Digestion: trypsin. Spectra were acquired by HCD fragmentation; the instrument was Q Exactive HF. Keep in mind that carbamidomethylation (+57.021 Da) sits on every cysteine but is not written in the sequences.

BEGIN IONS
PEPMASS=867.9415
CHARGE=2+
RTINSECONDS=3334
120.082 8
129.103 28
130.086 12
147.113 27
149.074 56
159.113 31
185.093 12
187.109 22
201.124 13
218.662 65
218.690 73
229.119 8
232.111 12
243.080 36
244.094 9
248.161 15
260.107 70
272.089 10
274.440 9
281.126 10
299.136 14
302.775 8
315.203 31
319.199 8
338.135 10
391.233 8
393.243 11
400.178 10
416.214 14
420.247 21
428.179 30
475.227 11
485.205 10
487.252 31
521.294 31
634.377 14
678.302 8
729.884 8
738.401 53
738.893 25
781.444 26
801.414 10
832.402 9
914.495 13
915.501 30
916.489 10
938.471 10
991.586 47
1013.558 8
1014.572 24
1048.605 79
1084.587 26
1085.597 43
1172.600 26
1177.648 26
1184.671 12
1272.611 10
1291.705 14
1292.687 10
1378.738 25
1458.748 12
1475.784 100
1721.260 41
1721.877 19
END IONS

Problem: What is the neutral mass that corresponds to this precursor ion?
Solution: 1733.868 Da; that is (m/z − 1.00728) times 2.

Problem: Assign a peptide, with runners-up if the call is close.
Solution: MQPSNEGPLFLTTATK (prob. 99%)

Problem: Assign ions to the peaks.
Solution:
- imm F, 120.082
- y1-H2O, 129.103
- y1-NH3, 130.086
- y1, 147.113
- int PS, 185.093
- a2, 232.111
- b2-NH3, 243.080
- int NE, 244.094
- y2, 248.161
- b2, 260.107
- int PSN-H2O, 281.126
- int PSN, 299.136
- y3, 319.199
- y4, 420.247
- int PSNE, 428.179
- y5, 521.294
- y6, 634.377
- y14-NH3++, 729.884
- y7, 781.444
- y9, 991.586
- y10, 1048.605
- y11, 1177.648
- y12, 1291.705
- y13, 1378.738
- y14-NH3, 1458.748
- y14, 1475.784

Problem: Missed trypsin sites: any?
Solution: No site was missed.

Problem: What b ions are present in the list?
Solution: b2.

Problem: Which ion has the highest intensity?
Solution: Ion y14 is the peak at m/z 1475.784: the last 14 residues (PSNEGPLFLTTATK), charge 1+.

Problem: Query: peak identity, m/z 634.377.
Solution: m/z: 634.377 | Ion: y6 | Description: the last 6 residues (LTTATK), charge 1+